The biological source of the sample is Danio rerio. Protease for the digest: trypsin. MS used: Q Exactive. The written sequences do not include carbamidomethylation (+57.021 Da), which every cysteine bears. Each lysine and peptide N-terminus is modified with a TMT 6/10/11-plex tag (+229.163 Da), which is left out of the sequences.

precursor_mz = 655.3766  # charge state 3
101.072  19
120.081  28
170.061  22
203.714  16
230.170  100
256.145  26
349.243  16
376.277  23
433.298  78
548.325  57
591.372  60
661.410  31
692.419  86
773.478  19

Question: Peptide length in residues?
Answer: The peptide has 13 residues.

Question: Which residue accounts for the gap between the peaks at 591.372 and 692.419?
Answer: For a gap of 101.047, the match is threonine (T), with residue mass 101.048.

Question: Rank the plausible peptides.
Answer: FITTVQTPWLDGK, 0.99

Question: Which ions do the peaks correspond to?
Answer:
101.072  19 imm(Q)
120.081  28 imm(F)
170.061  22 ?
203.714  16 ?
230.170  100 intact tag
256.145  26 ?
349.243  16 a1
376.277  23 y1
433.298  78 y2
548.325  57 y3
591.372  60 b3
661.410  31 y4
692.419  86 b4
773.478  19 b5-18

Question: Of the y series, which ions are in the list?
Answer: y1, y2, y3 and y4.

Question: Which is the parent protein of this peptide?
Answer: Peptidyl-prolyl cis-trans isomerase (ppib, Q6PBW4), residues 153 to 165.